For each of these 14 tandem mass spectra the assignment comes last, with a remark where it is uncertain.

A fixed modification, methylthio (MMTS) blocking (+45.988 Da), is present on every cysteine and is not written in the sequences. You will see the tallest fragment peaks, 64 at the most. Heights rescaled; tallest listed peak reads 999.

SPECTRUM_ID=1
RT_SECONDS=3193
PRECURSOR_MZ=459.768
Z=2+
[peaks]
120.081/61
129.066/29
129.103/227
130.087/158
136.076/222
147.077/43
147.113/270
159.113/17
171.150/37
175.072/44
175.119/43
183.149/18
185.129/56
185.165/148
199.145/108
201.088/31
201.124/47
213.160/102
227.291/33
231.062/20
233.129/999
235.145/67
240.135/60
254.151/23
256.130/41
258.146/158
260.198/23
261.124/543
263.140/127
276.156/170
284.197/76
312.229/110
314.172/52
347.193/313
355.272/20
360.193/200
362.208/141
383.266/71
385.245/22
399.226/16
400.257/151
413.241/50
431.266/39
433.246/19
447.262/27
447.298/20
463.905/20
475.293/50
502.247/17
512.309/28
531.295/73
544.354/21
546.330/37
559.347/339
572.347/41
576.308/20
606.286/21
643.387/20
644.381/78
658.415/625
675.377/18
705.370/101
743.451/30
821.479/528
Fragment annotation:
- y1 +K, 147.113
- y2 +E, 276.156
- y3 +A, 347.193
- y5 +VL, 559.347
- y6 +V, 658.415
- y7 +Y, 821.479
- b2 +PY, 261.124
- b3 +V, 360.193
- b5 +VL, 572.347
- b6 +A, 643.387
- y1-H2O, 129.103
- y1-NH3, 130.087
- y2-H2O, 258.146
- a2, 233.129
- a5, 544.354
- internal-VV-CO, 171.150
- internal-LA, 185.129
- internal-VL-CO, 185.165
- internal-VV, 199.145
- internal-AE, 201.088
- internal-VL, 213.160
- internal-YV-CO, 235.145
- internal-YV, 263.140
- internal-VLA, 284.197
- internal-VVL, 312.229
- internal-LAE, 314.172
- internal-YVV, 362.208
- internal-VVLA, 383.266
- internal-VLAE, 413.241
- internal-YVVL, 475.293
- imm Y, 136.076
Candidate: PYVVLAEK
Est. probability: 99%

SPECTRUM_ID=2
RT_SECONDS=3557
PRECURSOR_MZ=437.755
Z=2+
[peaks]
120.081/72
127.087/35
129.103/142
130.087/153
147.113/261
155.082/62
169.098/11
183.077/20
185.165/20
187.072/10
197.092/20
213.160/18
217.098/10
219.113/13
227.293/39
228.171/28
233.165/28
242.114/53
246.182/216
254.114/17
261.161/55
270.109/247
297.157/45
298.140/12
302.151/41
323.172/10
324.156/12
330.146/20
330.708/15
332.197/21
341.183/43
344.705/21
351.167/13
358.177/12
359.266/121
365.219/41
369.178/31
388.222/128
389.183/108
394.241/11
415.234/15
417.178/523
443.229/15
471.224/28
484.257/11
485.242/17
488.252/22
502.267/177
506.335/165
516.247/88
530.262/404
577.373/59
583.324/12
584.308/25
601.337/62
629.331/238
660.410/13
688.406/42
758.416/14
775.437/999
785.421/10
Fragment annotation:
- y1 +K, 147.113
- y2 +V, 246.182
- y3 +I, 359.266
- y4 +F, 506.335
- y5 +A, 577.373
- y6 +T[-18.0106], 660.410
- y6++, 330.708
- y7 +D, 775.437
- y7++, 388.222
- b3 +VDT[-18.0106], 298.140
- b4 +A, 369.178
- b5 +F, 516.247
- b6 +I, 629.331
- y1-H2O, 129.103
- y1-NH3, 130.087
- y2-H2O, 228.171
- y7-NH3, 758.416
- b2-H2O, 197.092
- b4-H2O, 351.167
- a4, 341.183
- a5, 488.252
- a6, 601.337
- internal-T[-18.0106]A-CO, 127.087
- internal-T[-18.0106]A, 155.082
- internal-IV-CO, 185.165
- internal-IV, 213.160
- internal-AF, 219.113
- internal-FI-CO, 233.165
- internal-FI, 261.161
- internal-DT[-18.0106]A, 270.109
- internal-T[-18.0106]AF, 302.151
- internal-AFI, 332.197
- internal-T[-18.0106]AFI, 415.234
- internal-DT[-18.0106]AF, 417.178
- imm F, 120.081
Candidate: VDT[-18.0106]AFIVK
Est. probability: 60%
Also possible: VD[-18.0106]TAFIVK (30%)
These differ only in where the modification sits.

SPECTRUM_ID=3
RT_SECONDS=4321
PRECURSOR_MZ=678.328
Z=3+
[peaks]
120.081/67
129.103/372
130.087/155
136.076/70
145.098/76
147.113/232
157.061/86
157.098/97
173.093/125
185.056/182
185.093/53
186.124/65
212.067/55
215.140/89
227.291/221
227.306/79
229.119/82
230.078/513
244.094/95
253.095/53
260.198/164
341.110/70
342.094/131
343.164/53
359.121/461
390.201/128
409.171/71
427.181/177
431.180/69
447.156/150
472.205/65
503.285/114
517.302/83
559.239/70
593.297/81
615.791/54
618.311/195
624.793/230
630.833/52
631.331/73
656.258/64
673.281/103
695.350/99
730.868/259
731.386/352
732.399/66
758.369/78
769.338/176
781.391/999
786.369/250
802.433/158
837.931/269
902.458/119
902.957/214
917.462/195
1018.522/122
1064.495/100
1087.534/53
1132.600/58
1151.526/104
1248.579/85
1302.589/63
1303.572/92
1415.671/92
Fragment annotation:
- y1 +K, 147.113
- y2 +L, 260.198
- y5 +EGA, 517.302
- y9, 1018.522
- y11++ +EI, 630.833
- y12++ +E, 695.350
- y13++ +A, 730.868
- y14++ +T, 781.391
- y15++ +I, 837.931
- y16++ +E, 902.458
- b2 +N[+0.9840]N, 230.078
- b3 +E, 359.121
- b4 +I, 472.205
- y1-H2O, 129.103
- y1-NH3, 130.087
- b2-H2O, 212.067
- b3-H2O, 341.110
- b3-NH3, 342.094
- internal-TA-CO, 145.098
- internal-TA, 173.093
- internal-IT, 215.140
- internal-NE, 244.094
- internal-TAEE, 431.180
- y11++ iso1, 631.331
- y16++ iso1, 902.957
Candidate: N[+0.9840]NEITAEEITERDEGALK
Est. probability: 60%
Also possible: NN[+0.9840]EITAEEITERDEGALK (40%)
These differ only in where the modification sits.

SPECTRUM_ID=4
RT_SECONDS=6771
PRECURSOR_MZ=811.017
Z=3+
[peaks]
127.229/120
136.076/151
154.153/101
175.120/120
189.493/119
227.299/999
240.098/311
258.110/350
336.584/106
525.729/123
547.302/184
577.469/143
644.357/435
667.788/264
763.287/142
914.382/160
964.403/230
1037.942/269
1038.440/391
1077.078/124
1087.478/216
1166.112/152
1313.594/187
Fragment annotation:
- y1 +R, 175.120
- y4 +LMQ, 547.302
- y5 +P, 644.357
- y16++, 964.403
- y17++ +F, 1037.942
- y18++ +V, 1087.478
- b2 +EQ, 258.110
- b2-H2O, 240.098
- imm Y, 136.076
- y17++ iso1, 1038.440
Candidate: EQVFTYVDDPCSATYPLMQR with a sodium ion in place of a proton (+21.982 Da) (unlocalised)
Est. probability: 40%
Also possible: other (60%)

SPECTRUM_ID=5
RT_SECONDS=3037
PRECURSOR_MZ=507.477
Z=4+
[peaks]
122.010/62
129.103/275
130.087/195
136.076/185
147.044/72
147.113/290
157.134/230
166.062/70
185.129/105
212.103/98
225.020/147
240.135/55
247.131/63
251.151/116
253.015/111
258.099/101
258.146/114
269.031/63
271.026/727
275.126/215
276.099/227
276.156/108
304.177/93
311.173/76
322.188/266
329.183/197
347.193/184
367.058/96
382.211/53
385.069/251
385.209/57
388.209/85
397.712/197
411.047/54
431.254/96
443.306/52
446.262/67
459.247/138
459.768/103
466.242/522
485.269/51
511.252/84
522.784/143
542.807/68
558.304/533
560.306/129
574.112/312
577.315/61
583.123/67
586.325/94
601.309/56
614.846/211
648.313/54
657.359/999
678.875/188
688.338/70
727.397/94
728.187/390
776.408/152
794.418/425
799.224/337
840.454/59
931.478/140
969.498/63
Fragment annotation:
- y1 +K, 147.113
- y2 +E, 276.156
- y3 +A, 347.193
- y4 +V, 446.262
- y5 +N, 560.306
- y6 +P, 657.359
- y6++, 329.183
- y7 +H, 794.418
- y7++, 397.712
- y8 +H, 931.478
- y8++, 466.242
- y9++ +I, 522.784
- y10++ +A, 558.304
- y11++ +I, 614.846
- y13++ +GA, 678.875
- y14++ +P, 727.397
- y14+++, 485.269
- b3 +D[+52.9115]QN, 411.047
- b4 +Y, 574.112
- b6 +PG, 728.187
- b7 +A, 799.224
- y1-H2O, 129.103
- y1-NH3, 130.087
- y2-H2O, 258.146
- y7-H2O, 776.408
- internal-AI-CO, 157.134
- internal-AI, 185.129
- internal-PN, 212.103
- internal-HH-CO, 247.131
- internal-IH, 251.151
- internal-HH, 275.126
- internal-PNV, 311.173
- internal-AIH, 322.188
- internal-PNVA, 382.211
- internal-IHH, 388.209
- internal-AIHH, 459.247
- internal-PNVAE, 511.252
- imm Y, 136.076
Candidate: DQNYPGAIAIHHPNVAEK, carrying an iron(III) ion in place of three protons (+52.911 Da) at an undetermined site
Est. probability: 90%

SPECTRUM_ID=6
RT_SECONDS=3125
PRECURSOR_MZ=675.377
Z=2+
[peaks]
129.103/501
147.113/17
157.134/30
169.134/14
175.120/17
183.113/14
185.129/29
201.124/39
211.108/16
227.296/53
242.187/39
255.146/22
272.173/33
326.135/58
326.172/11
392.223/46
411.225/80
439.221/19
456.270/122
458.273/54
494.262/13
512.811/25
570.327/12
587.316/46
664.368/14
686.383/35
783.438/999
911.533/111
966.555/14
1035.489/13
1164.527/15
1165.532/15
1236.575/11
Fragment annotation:
- y1 +R, 175.120
- y2 +P, 272.173
- y4 +SV, 458.273
- y5 +E, 587.316
- y6 +V, 686.383
- y7 +P, 783.438
- y7++, 392.223
- y8 +K, 911.533
- y8++, 456.270
- y9++ +I, 512.811
- y10++ +D, 570.327
- b2 +[-18.0106]-EV, 211.108
- b3 +D, 326.135
- b4 +I, 439.221
- b6 +KP, 664.368
- y2-NH3, 255.146
- a2, 183.113
- a4, 411.225
- internal-IK, 242.187
- internal-PVE, 326.172
Candidate: [-18.0106]-EVDIKPVESVPR
Est. probability: 75%
Also possible: other (25%)

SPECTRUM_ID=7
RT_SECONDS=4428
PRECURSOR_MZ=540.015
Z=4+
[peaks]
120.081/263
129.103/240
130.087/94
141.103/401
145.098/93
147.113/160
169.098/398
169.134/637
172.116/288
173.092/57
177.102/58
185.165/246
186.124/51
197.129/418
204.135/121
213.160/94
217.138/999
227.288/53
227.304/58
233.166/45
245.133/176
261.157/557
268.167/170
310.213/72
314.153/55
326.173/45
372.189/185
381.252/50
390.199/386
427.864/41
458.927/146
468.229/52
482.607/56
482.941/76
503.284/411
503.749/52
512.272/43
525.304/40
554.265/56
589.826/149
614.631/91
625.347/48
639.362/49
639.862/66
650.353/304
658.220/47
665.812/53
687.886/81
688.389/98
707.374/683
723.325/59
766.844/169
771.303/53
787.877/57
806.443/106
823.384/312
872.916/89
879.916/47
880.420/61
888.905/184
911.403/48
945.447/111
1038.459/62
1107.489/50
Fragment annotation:
- y1 +K, 147.113
- b2 +FL, 261.157
- b3 +E, 390.199
- b4 +I, 503.284
- b5 +F, 650.353
- b6 +R, 806.443
- y1-H2O, 129.103
- y1-NH3, 130.087
- b3-H2O, 372.189
- a2, 233.166
- imm F, 120.081
Candidate: FLEIFREDSYPTEFAYK at M+2
Est. probability: 45%
Also possible: other (55%)

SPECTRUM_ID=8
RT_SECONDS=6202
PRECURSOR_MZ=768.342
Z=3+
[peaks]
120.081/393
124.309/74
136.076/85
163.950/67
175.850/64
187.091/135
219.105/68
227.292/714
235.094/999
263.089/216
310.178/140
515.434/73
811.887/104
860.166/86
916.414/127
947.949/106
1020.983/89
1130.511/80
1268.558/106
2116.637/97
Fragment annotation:
- y2 +YK, 310.178
- y7, 916.414
- y9 +DV, 1130.511
- y13++, 811.887
- y17++, 1020.983
- b2 +CI, 263.089
- a2, 235.094
- imm F, 120.081
- imm Y, 136.076
Candidate: CIFN[+0.9840]GVVQQHDVVCMNLYK
Est. probability: 85%
Also possible: other (15%)

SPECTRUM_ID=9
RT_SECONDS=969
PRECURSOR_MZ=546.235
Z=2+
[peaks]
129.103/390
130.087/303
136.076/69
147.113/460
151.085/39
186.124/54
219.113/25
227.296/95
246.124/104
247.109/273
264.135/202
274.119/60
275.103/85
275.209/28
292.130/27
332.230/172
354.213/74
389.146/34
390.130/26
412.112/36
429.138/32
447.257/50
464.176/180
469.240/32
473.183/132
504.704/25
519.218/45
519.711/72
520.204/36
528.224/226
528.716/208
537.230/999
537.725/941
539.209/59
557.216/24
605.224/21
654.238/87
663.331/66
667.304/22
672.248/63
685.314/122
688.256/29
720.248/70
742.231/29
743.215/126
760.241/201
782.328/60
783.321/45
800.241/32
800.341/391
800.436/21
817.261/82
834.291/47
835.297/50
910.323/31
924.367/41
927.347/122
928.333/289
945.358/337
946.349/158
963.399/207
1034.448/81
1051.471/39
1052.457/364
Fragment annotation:
- y1 +K, 147.113
- y2 +K, 275.209
- y3 +G, 332.230
- y4 +D, 447.257
- y6 +SE[+21.9819], 685.314
- y7 +D, 800.341
- y8 +Y, 963.399
- b2 +QY, 292.130
- b6, 760.241
- b7 +G, 817.261
- b8 +K, 945.358
- b8++, 473.183
- y1-H2O, 129.103
- y1-NH3, 130.087
- y6-H2O, 667.304
- y7-H2O, 782.328
- y7-NH3, 783.321
- b2-H2O, 274.119
- b2-NH3, 275.103
- b3-H2O, 389.146
- b3-NH3, 390.130
- b6-H2O, 742.231
- b6-NH3, 743.215
- b7-NH3, 800.241
- b8-H2O, 927.347
- b8-NH3, 928.333
- b8-H2O++, 464.176
- a2, 264.135
- parent-H2O++, 537.230
- parent-NH3++, 537.725
- internal-GK, 186.124
- imm Y, 136.076
Candidate: QYDSEDGKK and a sodium ion in place of a proton (+21.982 Da), position not fixed by the fragments
Est. probability: 90%

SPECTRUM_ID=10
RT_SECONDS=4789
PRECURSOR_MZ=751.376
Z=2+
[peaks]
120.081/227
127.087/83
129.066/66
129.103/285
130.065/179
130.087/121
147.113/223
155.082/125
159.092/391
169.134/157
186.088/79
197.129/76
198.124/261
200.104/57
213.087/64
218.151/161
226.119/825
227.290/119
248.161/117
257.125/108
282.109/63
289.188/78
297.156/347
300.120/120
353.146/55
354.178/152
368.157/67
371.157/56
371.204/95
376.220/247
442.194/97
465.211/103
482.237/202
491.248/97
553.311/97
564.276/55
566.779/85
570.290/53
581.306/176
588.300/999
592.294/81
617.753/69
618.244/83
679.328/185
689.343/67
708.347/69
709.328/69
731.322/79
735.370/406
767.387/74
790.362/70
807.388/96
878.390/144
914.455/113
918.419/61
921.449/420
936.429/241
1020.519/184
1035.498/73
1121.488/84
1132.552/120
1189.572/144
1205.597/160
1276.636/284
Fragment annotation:
- y1 +K, 147.113
- y2 +A, 218.151
- y3 +A, 289.188
- y4 +S, 376.220
- y5 +D, 491.248
- y6 +P, 588.300
- y7 +F, 735.370
- y8 +W, 921.449
- y9 +V, 1020.519
- y11 +GQ, 1205.597
- y12 +A, 1276.636
- b2 +PQ, 226.119
- b3 +A, 297.156
- b4 +G, 354.178
- b5 +Q, 482.237
- b6 +V, 581.306
- b7 +W, 767.387
- b8 +F, 914.455
- y1-H2O, 129.103
- y1-NH3, 130.087
- y6-H2O, 570.290
- b5-NH3, 465.211
- b6-NH3, 564.276
- a2, 198.124
- a6, 553.311
- internal-AG, 129.066
- internal-GQ, 186.088
- internal-QA, 200.104
- internal-PD, 213.087
- internal-QAG, 257.125
- internal-PDS-H2O, 282.109
- internal-PDS, 300.120
- internal-PDSA, 371.157
- internal-PDSAA, 442.194
- imm F, 120.081
- imm W, 159.092
Candidate: PQAGQVWFPDSAAK
Est. probability: 99%

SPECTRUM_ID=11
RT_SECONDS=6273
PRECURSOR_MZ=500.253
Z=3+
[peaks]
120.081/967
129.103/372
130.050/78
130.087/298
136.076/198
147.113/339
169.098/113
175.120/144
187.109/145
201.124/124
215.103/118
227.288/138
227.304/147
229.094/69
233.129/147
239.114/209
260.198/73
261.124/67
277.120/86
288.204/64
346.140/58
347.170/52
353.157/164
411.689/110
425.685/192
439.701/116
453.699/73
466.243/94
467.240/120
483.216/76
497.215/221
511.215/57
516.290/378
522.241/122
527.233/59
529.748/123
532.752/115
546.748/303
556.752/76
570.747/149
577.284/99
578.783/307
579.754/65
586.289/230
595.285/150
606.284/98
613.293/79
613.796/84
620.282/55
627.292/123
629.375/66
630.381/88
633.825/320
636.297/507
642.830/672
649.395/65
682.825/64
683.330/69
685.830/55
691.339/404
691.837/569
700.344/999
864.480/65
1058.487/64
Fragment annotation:
- y1 +K, 147.113
- y2 +L, 260.198
- y5 +IEF, 649.395
- y8 +NQE[+37.9469], 1058.487
- y8++, 529.748
- y9++ +L, 586.289
- y10++ +L, 642.830
- y11++ +D, 700.344
- b2 +VD, 215.103
- y1-H2O, 129.103
- y1-NH3, 130.087
- y9-H2O++, 577.284
- y10-H2O++, 633.825
- y11-H2O++, 691.339
- y11-NH3++, 691.837
- a2, 187.109
- internal-EF, 277.120
- imm F, 120.081
Candidate: VDLLNQEIEFLK + a calcium ion in place of two protons (+37.947 Da) (site open)
Est. probability: 90%

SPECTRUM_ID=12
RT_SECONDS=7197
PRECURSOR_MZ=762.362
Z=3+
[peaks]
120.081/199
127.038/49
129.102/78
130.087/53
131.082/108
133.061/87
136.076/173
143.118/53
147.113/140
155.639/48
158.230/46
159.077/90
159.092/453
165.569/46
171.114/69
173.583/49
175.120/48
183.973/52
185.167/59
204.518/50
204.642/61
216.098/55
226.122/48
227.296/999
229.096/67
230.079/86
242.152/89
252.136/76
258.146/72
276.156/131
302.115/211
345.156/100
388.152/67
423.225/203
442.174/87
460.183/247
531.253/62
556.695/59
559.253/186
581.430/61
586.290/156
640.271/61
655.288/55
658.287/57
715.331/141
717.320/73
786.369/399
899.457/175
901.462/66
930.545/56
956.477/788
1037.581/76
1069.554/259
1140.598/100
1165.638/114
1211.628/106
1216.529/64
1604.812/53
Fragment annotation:
- y1 +K, 147.113
- y2 +E, 276.156
- y3 +F, 423.225
- y4 +Y, 586.290
- y5 +E, 715.331
- y6 +A, 786.369
- y7 +L, 899.457
- y8 +G, 956.477
- y9 +I, 1069.554
- y10 +A, 1140.598
- y11 +A, 1211.628
- b2 +SA, 159.077
- b3 +W, 345.156
- b4 +D, 460.183
- b5 +V, 559.253
- b7 +GT, 717.320
- b13, 1216.529
- y1-H2O, 129.102
- y1-NH3, 130.087
- y2-H2O, 258.146
- b4-H2O, 442.174
- a2, 131.082
- internal-IG-CO, 143.118
- internal-IG, 171.114
- internal-GTG, 216.098
- internal-GN[+0.9840]G, 230.079
- internal-AIG, 242.152
- internal-WD, 302.115
- imm F, 120.081
- imm Y, 136.076
- imm W, 159.092
Candidate: SAWDVGTGN[+0.9840]GQAAIGLAEYFEK
Est. probability: 85%
Also possible: other (15%)

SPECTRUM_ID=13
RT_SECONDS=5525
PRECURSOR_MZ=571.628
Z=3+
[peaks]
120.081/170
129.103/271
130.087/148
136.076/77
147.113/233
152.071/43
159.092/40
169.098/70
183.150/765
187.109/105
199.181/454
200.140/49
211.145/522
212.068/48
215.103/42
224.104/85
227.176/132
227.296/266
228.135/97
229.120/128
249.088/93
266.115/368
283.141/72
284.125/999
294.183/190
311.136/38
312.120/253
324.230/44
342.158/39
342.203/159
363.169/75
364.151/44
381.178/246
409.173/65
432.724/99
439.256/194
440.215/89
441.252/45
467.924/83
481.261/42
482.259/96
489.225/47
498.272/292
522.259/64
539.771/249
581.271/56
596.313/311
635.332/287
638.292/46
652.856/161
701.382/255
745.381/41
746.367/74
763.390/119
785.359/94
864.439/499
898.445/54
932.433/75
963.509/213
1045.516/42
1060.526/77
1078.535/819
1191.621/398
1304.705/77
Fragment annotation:
- y1 +K, 147.113
- y2 +F, 294.183
- y3 +F, 441.252
- y4 +G, 498.272
- y6 +QH, 763.390
- y7 +T, 864.439
- y7++, 432.724
- y8 +V, 963.509
- y8++, 482.259
- y9++ +D, 539.771
- y10 +I, 1191.621
- y10++, 596.313
- y11 +L, 1304.705
- y11++, 652.856
- y12++ +P, 701.382
- y12+++, 467.924
- b3 +DN[-17.0265]V, 312.120
- b4 +P, 409.173
- b5 +L, 522.259
- y1-H2O, 129.103
- y1-NH3, 130.087
- y6-NH3, 746.367
- b10-H2O, 1060.526
- a3, 284.125
- a4, 381.178
- internal-PL-CO, 183.150
- internal-DV-CO, 187.109
- internal-LI-CO, 199.181
- internal-PL, 211.145
- internal-DV, 215.103
- internal-LI, 227.176
- internal-ID, 229.120
- internal-PLI, 324.230
- internal-HGF, 342.158
- internal-LID, 342.203
- internal-PLID, 439.256
- internal-HGFF, 489.225
- imm F, 120.081
Candidate: DN[-17.0265]VPLIDVTQHGFFK
Est. probability: 65%
Also possible: other (35%)

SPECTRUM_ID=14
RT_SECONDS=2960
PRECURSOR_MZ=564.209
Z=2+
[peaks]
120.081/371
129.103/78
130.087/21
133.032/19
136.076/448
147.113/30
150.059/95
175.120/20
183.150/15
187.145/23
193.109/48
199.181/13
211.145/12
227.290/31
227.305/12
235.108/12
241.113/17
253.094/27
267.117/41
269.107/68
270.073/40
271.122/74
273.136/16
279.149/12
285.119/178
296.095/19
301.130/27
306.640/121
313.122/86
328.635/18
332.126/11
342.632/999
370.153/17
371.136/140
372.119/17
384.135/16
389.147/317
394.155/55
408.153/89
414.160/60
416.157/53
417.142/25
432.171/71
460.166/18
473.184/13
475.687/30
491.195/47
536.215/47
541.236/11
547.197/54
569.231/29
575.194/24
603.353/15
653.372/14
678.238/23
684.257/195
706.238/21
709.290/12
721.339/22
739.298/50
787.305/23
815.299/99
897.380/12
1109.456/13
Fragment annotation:
- y1 +M, 150.059
- y2 +Y, 313.122
- b2 +HM, 269.107
- b3 +Y, 432.171
- b4 +H, 569.231
- b4++, 285.119
- b5 +D, 684.257
- b5++, 342.632
- b6 +M, 815.299
- b6++, 408.153
- y5-H2O, 678.238
- b3-H2O, 414.160
- a2, 241.113
- a4, 541.236
- a6, 787.305
- internal-HD, 253.094
- internal-YH-CO, 273.136
- internal-YH, 301.130
- internal-HDM, 384.135
- internal-YHD, 416.157
- internal-MYHD, 547.197
- imm Y, 136.076
Candidate: HMYHDMYM
Est. probability: 99%

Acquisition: The sample was taken from Arabidopsis thaliana. Experimental condition: strain: Col-0; material: seedlings, 7-day-old; extract: streptavidin pull-down of biotinylated proteins, on-bead trypsin digest. Enzymatic digestion was performed using trypsin. Spectra were acquired by HCD fragmentation; the instrument was Orbitrap Exploris 480.